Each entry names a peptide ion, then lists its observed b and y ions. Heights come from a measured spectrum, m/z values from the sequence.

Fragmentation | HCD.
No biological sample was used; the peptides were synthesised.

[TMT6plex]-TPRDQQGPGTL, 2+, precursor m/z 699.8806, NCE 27
m=233.1496 i=2 [y2]
m=331.2179 i=14 [b1]
m=387.2238 i=6 [y4]
m=444.2453 i=6 [y5]
m=478.2616 i=3 [b6++]
m=506.7723 i=5 [b7++]
m=555.2987 i=2 [b8++]
m=572.3038 i=1 [y6]
m=583.8094 i=4 [b9++]
m=634.3333 i=20 [b10++]
m=699.3987 i=100 [b4]
m=955.5159 i=2 [b6]
m=1012.5374 i=2 [b7]
m=1068.5432 i=7 [y10]

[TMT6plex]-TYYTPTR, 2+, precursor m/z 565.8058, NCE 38
m=175.1190 i=100 [y1]
m=331.2179 i=39 [b1]
m=373.2194 i=30 [y3]
m=474.2671 i=12 [y4]
m=494.2812 i=51 [b2]
m=637.3304 i=18 [y5]
m=657.3445 i=76 [b3]
m=758.3922 i=97 [b4]
m=800.3937 i=29 [y6]
m=956.4927 i=17 [b6]

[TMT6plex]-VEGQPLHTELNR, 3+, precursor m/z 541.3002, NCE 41
m=175.1190 i=16 [y1]
m=289.1619 i=4 [y2]
m=329.2386 i=16 [b1]
m=385.2012 i=9 [y6++]
m=402.2459 i=14 [y3]
m=458.2812 i=24 [b2]
m=490.2696 i=1 [y8++]
m=495.7821 i=1 [b7++]
m=515.3027 i=33 [b3]
m=531.2885 i=13 [y4]
m=546.3060 i=1 [b8++]
m=632.3362 i=48 [y5]
m=643.3613 i=100 [b4]
m=740.4140 i=7 [b5]
m=769.3951 i=36 [y6]
m=853.4981 i=11 [b6]
m=882.4792 i=7 [y7]
m=979.5320 i=8 [y8]

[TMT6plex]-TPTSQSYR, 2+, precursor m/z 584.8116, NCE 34
m=175.1190 i=32 [y1]
m=331.2179 i=70 [b1]
m=338.1823 i=6 [y2]
m=419.7063 i=3 [y7++]
m=425.2143 i=4 [y3]
m=529.3184 i=10 [b3]
m=553.2729 i=3 [y4]
m=616.3503 i=9 [b4]
m=640.3049 i=5 [y5]
m=741.3526 i=5 [y6]
m=744.4089 i=14 [b5]
m=831.4410 i=20 [b6]
m=838.4053 i=100 [y7]
m=994.5043 i=11 [b7]

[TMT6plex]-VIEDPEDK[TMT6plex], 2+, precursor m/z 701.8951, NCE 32
m=329.2386 i=24 [b1]
m=376.2757 i=37 [y1]
m=442.3227 i=12 [b2]
m=491.3027 i=9 [y2]
m=571.3653 i=13 [b3]
m=620.3453 i=1 [y3]
m=686.3922 i=89 [b4]
m=717.3980 i=100 [y4]
m=832.4250 i=11 [y5]
m=912.4876 i=4 [b6]
m=961.4676 i=10 [y6]
m=1027.5145 i=20 [b7]
m=1074.5516 i=18 [y7]

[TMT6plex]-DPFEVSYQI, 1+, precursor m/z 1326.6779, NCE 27
m=345.1971 i=60 [b1]
m=589.3184 i=14 [b3]
m=609.3243 i=2 [y5]
m=718.3609 i=76 [b4]
m=817.4293 i=100 [b5]
m=904.4614 i=49 [b6]
m=982.4880 i=30 [y8]
m=1067.5247 i=49 [b7]
m=1195.5833 i=64 [b8]

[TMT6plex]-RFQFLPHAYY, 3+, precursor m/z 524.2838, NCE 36
m=182.0812 i=3 [y1]
m=331.2028 i=4 [b3++]
m=345.1445 i=5 [y2]
m=404.7370 i=23 [b4++]
m=461.2790 i=100 [b5++]
m=509.8054 i=59 [b6++]
m=578.3349 i=23 [b7++]
m=613.8535 i=3 [b8++]
m=661.3983 i=1 [b3]
m=808.4667 i=4 [b4]
m=921.5508 i=12 [b5]